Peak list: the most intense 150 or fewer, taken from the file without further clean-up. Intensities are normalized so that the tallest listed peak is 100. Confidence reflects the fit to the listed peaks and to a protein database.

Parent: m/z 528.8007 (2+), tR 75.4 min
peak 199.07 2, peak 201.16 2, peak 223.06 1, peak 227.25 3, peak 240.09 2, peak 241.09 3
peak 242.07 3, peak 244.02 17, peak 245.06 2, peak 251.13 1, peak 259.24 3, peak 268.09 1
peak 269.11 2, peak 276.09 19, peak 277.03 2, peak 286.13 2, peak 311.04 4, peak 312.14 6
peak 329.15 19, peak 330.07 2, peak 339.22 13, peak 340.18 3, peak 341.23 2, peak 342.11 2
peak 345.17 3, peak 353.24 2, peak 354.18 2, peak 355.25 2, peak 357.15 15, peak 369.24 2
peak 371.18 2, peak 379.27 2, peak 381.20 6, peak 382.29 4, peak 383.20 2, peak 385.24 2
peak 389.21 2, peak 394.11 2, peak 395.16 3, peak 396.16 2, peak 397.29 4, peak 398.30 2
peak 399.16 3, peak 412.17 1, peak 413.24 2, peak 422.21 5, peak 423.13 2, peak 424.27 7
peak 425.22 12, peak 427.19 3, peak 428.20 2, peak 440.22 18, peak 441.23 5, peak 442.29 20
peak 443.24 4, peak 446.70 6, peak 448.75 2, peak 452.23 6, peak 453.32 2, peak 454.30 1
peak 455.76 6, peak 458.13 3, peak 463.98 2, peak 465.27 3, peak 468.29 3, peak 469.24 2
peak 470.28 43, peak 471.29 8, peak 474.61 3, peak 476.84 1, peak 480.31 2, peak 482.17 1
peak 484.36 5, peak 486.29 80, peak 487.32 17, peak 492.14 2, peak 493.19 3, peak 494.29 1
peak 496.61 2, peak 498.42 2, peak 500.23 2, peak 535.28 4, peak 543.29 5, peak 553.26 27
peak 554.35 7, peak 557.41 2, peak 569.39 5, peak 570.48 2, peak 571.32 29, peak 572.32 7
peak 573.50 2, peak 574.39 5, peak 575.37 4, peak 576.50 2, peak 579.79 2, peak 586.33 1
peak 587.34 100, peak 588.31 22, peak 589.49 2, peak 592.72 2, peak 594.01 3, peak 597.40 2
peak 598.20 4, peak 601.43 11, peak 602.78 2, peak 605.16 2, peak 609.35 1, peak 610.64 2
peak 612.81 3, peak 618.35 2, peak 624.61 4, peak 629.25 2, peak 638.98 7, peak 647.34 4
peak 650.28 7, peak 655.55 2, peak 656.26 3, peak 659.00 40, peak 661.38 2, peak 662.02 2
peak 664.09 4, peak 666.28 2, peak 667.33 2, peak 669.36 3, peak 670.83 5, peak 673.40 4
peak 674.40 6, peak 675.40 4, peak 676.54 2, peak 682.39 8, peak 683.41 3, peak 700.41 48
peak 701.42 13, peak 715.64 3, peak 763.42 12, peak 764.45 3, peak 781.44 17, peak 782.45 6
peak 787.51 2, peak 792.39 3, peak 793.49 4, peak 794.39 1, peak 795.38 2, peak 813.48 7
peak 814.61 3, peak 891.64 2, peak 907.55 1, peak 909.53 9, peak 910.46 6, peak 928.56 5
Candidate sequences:
1. AGDLLTPIKE	99%
Modified residues: none | Theoretical neutral mass: 1055.5863 Da | Intensity explained: 60% | Bonds covered: 8 of 9 | Source protein: Uncharacterized protein P11E10.01 (SPAP11E10.01, Q9HDZ0) | Location: 261-270 | Protein's organism: Schizosaccharomyces pombe | Order not fixed by the main ion series: A1-G2
Assignments:
y2: 276.09
y3: 389.21
y4: 486.29
y5: 587.34
y6: 700.41
y7: 813.48
y8: 928.56
b3: 244.02
b4: 357.15
b5: 470.28
b6: 571.32
b8: 781.44
b9: 909.53
y4-18: 468.29
y6-18: 682.39
b4-18: 339.22
b5-18: 452.23
b6-18: 553.26
b8-18: 763.42
a4: 329.15
a5: 442.29
b5-18+i: 453.32
b5+i: 471.29
y4+i: 487.32
b6-18+i: 554.35
b6+i: 572.32
y5+i: 588.31
y6+i: 701.42
b8-18+i: 764.45
b8+i: 782.45
y7+i: 814.61

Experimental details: Origin (species): Schizosaccharomyces pombe OY26. The sample: strain: oy26; material: whole cell lysate; extract: in-gel digest with GluC. The protease used was Glu-C. Instrument and fragmentation method: LTQ Orbitrap Elite, CID. Fragments were measured at unit resolution, so match them within 0.5 m/z.